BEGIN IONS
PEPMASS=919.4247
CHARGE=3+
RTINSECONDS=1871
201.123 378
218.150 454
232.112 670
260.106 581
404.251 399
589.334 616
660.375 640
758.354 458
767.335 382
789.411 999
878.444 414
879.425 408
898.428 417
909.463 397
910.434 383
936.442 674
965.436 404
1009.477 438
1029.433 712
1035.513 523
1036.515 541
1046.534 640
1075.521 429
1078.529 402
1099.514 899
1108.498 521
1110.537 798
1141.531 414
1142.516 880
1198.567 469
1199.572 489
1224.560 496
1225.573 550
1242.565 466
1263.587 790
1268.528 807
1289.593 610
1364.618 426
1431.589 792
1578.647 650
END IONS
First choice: ESFDQFDLDKNGHITTSEIGEVM(ox)K [60%]
Precursor neutral mass: 2755.252 Da
Assignments:
mz,ion
1110.537,y10
1046.534,y10-CH4SO
1009.477,y9
1075.521,y19++
879.425,y16-NH3++
767.335,b13++

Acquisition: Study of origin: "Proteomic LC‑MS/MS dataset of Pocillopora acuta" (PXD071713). Sampled organism(s): Pocillopora acuta. Sample details: material: whole larvae (pool of 10); time: stage 4 settler. The proteins had been digested by trypsin. Acquisition: HCD on Q Exactive HF.